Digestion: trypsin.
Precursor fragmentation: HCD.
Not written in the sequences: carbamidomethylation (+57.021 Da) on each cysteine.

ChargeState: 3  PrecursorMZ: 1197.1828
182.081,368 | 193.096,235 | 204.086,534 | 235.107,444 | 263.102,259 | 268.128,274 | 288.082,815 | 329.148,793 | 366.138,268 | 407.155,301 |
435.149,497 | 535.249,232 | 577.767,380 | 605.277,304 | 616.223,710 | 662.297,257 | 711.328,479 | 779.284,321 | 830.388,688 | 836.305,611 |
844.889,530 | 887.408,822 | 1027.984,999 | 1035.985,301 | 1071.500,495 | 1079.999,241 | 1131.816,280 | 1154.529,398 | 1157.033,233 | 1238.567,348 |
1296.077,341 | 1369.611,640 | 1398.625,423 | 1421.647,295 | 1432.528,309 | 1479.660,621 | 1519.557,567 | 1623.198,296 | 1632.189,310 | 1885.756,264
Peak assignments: 182.081 -> y1, 329.148 -> y2, 616.223 -> y5, 779.284 -> y6, 836.305 -> y7, 1432.528 -> y13, 605.277 -> b6, 662.297 -> b7, 830.388 -> b9, 887.408 -> b10, 288.082 -> int. DGD, 435.149 -> int. DGDF
Assignment: GPQGHQGPAGPPGPPGPPGPPGVS(+79.97)GGGYDFGYDGDFY
Match probability: 80%
Other candidates: GPQGHQGPAGPPGPPGPPGPPGVSGGGY(+79.97)DFGYDGDFY [10%]
The fragments leave the site open.
Measured neutral mass: 3588.527 Da